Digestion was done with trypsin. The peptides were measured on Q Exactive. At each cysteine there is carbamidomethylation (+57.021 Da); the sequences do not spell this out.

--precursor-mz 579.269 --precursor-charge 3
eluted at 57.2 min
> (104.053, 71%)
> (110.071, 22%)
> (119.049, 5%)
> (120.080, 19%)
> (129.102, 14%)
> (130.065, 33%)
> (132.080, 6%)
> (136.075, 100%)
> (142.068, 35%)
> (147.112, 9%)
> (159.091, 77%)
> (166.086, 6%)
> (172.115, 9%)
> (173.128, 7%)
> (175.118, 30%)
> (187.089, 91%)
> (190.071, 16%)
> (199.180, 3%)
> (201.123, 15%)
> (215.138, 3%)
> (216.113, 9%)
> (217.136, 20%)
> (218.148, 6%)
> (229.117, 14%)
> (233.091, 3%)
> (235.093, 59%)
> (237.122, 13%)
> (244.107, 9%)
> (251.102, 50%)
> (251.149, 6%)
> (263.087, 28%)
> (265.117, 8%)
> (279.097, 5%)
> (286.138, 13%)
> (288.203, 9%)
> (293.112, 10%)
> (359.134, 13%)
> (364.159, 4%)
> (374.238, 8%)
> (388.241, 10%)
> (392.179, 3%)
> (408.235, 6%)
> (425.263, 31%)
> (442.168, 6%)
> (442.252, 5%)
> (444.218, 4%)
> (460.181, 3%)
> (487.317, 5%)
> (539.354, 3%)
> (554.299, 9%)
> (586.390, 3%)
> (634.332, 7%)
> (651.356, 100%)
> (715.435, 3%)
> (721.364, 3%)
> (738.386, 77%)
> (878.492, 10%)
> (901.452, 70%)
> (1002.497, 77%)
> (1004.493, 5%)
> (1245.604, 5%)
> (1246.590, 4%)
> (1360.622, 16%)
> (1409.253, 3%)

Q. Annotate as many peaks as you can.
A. 175.118: y1 | 288.203: y2 | 425.263: y3 | 554.299: y4 | 651.356: y5 | 738.386: y6 | 901.452: y7 | 1002.497: y8 | 1245.604: y10 | 1360.622: y11 | 263.087: b2 | 408.235: y3-NH3 | 634.332: y5-NH3 | 721.364: y6-NH3 | 235.093: a2 | 201.123: int ID-CO | 216.113: int GW-CO | 229.117: int ID | 233.091: int YS-H2O | 237.122: int TY-CO | 244.107: int GW | 251.102: int YS | 251.149: int HL | 265.117: int TY | 286.138: int IDG | 359.134: int DGW | 364.159: int PEH | 460.181: int DGWT | 104.053: imm(M) | 110.071: imm(H) | 136.075: imm(Y) | 159.091: imm(W)

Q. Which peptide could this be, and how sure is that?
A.
  MMIDGWTYSPEHLR (firm, 99%)
Likely co-fragmented peptide: DYYEVLGVAK, charge 2, m/z 578.80; its peaks: 147.112: y1 | 218.148: y2 | 279.097: b2 | 374.238: y4 | 586.390: y6 | 715.435: y7 | 878.492: y8